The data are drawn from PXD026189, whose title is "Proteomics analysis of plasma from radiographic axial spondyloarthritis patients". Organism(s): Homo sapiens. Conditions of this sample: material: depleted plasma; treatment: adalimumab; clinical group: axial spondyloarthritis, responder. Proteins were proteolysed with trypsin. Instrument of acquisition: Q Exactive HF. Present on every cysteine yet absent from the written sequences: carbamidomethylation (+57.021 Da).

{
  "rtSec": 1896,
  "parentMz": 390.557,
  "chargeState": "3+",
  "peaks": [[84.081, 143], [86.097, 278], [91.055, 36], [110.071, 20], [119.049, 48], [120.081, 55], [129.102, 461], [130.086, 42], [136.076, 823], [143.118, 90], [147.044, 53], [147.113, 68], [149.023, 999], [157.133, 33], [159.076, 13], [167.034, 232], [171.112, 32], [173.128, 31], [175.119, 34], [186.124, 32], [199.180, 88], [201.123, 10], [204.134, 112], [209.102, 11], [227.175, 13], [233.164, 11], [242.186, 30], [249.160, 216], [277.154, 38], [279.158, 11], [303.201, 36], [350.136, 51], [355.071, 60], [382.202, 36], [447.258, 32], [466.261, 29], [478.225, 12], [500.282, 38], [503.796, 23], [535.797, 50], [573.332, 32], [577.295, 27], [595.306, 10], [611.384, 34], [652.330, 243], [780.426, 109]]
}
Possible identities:
1. YLLKGEYVGK (confidence 0.99)
Modified residues: none
Chemical formula: C56H88N12O15
Theoretical neutral mass: 1168.6492 Da
Intensity explained: 60%
Backbone bonds with an ion: 9 of 9
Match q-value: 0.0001
From protein: Cadherin-5 (CDH5, P33151)
Position in protein: 82-91
Measured neutral mass: 1168.649 Da
Annotation: 84.081 (Imm-K-NH3) | 86.097 (Imm-L/I) | 129.102 (y1-H2O+) | 130.086 (y1-NH3+) | 136.076 (Imm-Y) | 147.113 (y1+) | 186.124 (y2-H2O+) | 199.180 (int. LL-CO) | 204.134 (y2+) | 227.175 (int. LL) | 242.186 (int. LK) | 249.160 (a2+) | 277.154 (b2+) | 303.201 (y3+) | 350.136 (int. GEY) | 382.202 (y7-NH3++) | 447.258 (y8++) | 466.261 (y4+) | 503.796 (y9++) | 577.295 (y5-H2O+) | 595.306 (y5+) | 652.330 (y6+) | 780.426 (y7+)